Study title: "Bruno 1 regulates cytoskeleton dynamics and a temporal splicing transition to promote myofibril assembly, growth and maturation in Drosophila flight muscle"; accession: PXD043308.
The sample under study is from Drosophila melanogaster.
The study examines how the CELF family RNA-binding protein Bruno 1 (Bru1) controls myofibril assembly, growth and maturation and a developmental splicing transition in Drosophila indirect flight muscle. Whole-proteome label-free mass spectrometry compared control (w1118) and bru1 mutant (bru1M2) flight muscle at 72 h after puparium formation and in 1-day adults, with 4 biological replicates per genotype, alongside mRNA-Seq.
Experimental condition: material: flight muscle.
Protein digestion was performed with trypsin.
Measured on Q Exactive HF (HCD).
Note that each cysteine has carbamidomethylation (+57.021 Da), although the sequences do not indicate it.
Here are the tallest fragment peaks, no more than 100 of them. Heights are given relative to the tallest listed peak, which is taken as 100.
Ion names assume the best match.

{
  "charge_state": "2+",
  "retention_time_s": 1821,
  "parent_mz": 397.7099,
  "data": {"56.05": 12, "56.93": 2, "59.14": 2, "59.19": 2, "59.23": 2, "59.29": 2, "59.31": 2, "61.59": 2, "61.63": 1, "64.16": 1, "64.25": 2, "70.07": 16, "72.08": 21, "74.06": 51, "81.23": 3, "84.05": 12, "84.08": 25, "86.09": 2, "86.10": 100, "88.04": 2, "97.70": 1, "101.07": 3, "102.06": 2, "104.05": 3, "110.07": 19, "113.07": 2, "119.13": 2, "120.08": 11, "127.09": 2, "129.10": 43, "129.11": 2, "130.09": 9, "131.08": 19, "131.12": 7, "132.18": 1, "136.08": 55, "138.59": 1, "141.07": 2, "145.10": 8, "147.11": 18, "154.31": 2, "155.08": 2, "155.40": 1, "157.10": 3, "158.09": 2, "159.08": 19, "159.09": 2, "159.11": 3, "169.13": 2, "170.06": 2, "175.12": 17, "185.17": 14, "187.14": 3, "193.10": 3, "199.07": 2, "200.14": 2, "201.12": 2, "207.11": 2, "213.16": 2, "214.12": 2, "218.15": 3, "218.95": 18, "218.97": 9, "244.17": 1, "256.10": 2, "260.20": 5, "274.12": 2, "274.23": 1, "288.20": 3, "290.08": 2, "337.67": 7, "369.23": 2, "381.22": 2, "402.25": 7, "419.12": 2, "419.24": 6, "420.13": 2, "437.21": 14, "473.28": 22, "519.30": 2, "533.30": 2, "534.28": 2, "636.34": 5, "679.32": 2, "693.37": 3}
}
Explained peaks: 175.12 = y1 +R, 288.20 = y2 +I, 402.25 = y3 +N, 473.28 = y4 +A, 636.34 = y5 +Y, 693.37 = y6 +G, 159.08 = b2 +TG, 158.09 = y1-NH3, 141.07 = b2-H2O, 74.06 = a1, 131.08 = a2, 86.10 = imm L/I, 129.11 = imm R, 136.08 = imm Y
Candidate: TGYANIR (prob. 0.99)
Modifications: none; Molecular formula: C34H55N11O11; Theoretical neutral mass: 793.4083 Da; Species: Drosophila melanogaster